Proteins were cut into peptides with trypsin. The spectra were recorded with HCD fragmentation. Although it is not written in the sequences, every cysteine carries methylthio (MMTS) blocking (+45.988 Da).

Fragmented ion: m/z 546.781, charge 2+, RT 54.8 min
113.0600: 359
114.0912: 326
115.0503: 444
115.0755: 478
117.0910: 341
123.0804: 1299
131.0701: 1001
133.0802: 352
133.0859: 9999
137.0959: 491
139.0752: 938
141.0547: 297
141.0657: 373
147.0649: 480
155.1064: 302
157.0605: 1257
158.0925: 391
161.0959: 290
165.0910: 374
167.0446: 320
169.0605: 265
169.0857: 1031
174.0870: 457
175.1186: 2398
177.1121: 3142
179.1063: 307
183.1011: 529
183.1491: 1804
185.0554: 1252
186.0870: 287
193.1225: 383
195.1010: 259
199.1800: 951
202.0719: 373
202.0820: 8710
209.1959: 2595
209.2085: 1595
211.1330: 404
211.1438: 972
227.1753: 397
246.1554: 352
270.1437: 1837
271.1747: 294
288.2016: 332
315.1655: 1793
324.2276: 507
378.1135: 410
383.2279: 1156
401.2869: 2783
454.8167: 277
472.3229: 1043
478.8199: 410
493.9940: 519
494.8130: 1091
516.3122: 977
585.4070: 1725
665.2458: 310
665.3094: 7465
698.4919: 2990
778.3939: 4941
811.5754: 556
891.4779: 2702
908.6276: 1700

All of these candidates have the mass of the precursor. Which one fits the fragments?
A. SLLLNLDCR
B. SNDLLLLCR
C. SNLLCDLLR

SNLLCDLLR, option C. The b and y ions that match come to 1 for A, 3 for B and 9 for C.

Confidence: 0.99
Fragment ions: 158.0925 (y1-NH3+), 174.0870 (a2+), 175.1186 (y1+), 185.0554 (b2-NH3+), 199.1800 (int(LL-CO)), 202.0820 (b2+), 227.1753 (int(LL)), 271.1747 (y2-NH3+), 288.2016 (y2+), 315.1655 (b3+), 378.1135 (int(LCD)), 401.2869 (y3+), 516.3122 (y4+), 665.3094 (y5+), 778.3939 (y6+), 891.4779 (y7+)